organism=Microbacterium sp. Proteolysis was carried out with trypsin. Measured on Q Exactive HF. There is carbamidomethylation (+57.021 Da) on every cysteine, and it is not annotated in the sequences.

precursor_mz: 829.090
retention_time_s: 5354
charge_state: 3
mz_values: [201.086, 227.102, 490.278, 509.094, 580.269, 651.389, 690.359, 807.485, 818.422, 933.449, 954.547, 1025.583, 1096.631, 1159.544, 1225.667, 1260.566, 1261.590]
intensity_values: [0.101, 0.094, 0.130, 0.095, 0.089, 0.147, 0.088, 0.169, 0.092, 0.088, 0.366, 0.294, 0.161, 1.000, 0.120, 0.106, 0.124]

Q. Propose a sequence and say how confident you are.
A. RPGQLVVGFAAETPEDQAEMLAR
Assignment confidence: near certain, 99%
Alternatives: none

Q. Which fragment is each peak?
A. {"y10": 1159.544, "b9": 954.547, "b10": 1025.583, "b8": 807.485, "b11": 1096.631, "b6": 651.389, "y4": 490.278, "b12": 1225.667, "y11": 1260.566, "int. AE": 201.086, "int. PE": 227.102, "y7": 818.422, "y10 2+": 580.269, "y8": 933.449, "y6": 690.359}

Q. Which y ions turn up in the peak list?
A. y4, y6, y7, y8, y10 and y11.

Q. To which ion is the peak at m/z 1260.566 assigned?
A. The identity of the m/z 1260.566 peak is y11: the last 11 residues (TPEDQAEMLAR), charge 1+.

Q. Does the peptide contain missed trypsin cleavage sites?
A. No, none.

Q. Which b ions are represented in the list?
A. b6, b8, b9, b10, b11 and b12.